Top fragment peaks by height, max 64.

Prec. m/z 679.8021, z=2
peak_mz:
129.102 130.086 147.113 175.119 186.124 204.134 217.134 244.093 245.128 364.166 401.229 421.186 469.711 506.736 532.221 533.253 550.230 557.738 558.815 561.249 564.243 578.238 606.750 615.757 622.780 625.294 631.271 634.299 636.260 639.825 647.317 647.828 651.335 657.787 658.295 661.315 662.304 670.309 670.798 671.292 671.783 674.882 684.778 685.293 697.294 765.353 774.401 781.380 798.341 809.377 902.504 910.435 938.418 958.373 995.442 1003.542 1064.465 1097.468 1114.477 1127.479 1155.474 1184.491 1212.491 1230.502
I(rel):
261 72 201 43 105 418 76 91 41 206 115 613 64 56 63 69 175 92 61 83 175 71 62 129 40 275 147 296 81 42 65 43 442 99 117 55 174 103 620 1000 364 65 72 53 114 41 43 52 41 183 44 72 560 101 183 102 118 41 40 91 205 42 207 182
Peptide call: PFRC(cam)TFEGC(cam)GK
Match confidence: 99%
Modifications: carbamidomethylation on C4 and carbamidomethylation on C9; Formula: C58H87N17O17S2; Calculated monoisotopic mass: 1357.5907 Da; Precursor mass error: -0.8 ppm; Intensity explained: 64%; Cleavages seen: 10 of 10
Ion assignments: 147.113 y1 +K, 204.134 y2 +G, 364.166 y3 +C(cam), 421.186 y4 +G, 550.230 y5 +E, 697.294 y6 +F, 798.341 y7 +T, 958.373 y8 +C(cam), 1114.477 y9 +R, 557.738 y9++, 631.271 y10++ +F, 245.128 b2 +PF, 401.229 b3 +R, 662.304 b5 +C(cam)T, 809.377 b6 +F, 938.418 b7 +E, 469.711 b7++, 995.442 b8 +G, 1155.474 b9 +C(cam), 578.238 b9++, 1212.491 b10 +G, 606.750 b10++, 129.102 y1-H2O, 130.086 y1-NH3, 186.124 y2-H2O, 532.221 y5-H2O, 217.134 a2, 781.380 a6, 1127.479 a9, 1184.491 a10, 670.798 p-H2O++, 671.292 p-NH3++

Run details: How were the ions fragmented? By HCD. The peptides are synthetic standards.